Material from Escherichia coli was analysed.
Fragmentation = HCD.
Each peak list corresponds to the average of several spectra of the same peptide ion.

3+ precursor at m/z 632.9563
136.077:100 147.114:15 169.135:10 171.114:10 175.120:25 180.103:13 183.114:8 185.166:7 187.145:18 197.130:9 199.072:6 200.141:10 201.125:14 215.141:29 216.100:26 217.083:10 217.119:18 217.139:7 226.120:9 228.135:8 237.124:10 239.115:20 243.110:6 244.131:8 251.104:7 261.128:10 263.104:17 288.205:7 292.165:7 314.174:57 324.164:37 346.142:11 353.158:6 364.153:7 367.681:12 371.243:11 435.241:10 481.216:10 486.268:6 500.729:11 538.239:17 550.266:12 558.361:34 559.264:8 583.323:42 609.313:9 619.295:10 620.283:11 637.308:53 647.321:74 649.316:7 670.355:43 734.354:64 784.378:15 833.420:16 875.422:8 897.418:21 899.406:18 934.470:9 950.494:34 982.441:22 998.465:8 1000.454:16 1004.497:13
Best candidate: THNQGVFDTYSPDM(ox)LR
Probability: 0.99
PTMs: oxidation on M14 | Chemical formula: C81H121N23O28S | Share of listed intensity explained: 67% | Cleavages seen: 14 of 15 | Residues the ladder does not order: T1-H2
Ion assignments: imm Y at 136.08 | y5+ at 647.32 | y6+ at 734.35 | b6+ at 637.31 | y6-CH4SO+ at 670.36 | y5-CH4SO+ at 583.32 | y5++ at 324.16 | y1+ at 175.12 | b9-H2O+ at 982.44 | y7+ at 897.42 | b2+ at 239.12 | b8+ at 899.41 | int FD at 263.10 | b5+ at 538.24 | y7-CH4SO+ at 833.42 | b9+ at 1000.45 | b7+ at 784.38 | y6++ at 367.68 | y4+ at 550.27 | int FDT-H2O at 346.14 | b9++ at 500.73 | b6-NH3+ at 620.28 | y3-CH4SO+ at 371.24 | int M(ox)L at 261.13 | int DT at 217.08 | b4+ at 481.22 | b6-H2O+ at 619.30 | y3+ at 435.24 | a6+ at 609.31 | y8-CH4SO+ at 934.47 | y8+ at 998.47 | int FDT at 364.15 | y2+ at 288.21 | int YS at 251.10 | y5-CH4SO++ at 292.17 | b3+ at 353.16 | int DT-H2O at 199.07 | int NQ at 243.11 | y4-CH4SO+ at 486.27